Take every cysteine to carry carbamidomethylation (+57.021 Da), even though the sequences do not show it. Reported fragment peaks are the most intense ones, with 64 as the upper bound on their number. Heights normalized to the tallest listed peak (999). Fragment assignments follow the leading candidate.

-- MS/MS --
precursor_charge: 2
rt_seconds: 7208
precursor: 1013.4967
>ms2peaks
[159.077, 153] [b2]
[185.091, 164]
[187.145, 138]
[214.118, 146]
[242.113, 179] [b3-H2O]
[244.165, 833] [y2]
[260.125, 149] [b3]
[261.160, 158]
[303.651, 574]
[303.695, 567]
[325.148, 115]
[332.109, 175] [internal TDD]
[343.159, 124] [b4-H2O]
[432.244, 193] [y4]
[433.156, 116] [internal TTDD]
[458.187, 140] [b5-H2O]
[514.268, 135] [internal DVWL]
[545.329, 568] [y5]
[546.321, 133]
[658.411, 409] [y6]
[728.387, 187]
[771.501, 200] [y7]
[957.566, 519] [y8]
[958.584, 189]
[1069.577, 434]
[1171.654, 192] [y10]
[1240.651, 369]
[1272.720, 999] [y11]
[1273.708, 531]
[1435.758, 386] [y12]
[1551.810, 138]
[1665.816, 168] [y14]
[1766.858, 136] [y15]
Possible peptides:
1. TGTTDDYTDVWLILSTPK	probable, 90%
Modified residues: none
Theoretical neutral mass: 2024.9943 Da
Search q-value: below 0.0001
Protein match: Penicillin-binding protein PBP1B (pbp1b, A0AAX1K2I8)
Protein positions: 647-664
Protein's organism: Streptococcus mutans
Measured neutral mass: 2024.979 Da

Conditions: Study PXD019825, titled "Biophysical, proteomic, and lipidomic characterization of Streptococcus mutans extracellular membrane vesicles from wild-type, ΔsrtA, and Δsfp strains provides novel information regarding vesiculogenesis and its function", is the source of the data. Sample origin: Streptococcus mutans serotype C. Conditions of this sample: material: cytoplasmic membrane; medium: Terleckyj defined medium; genotype: wild type. Enzymatic digestion was performed using trypsin. Tandem mass spectra were obtained on Q Exactive HF.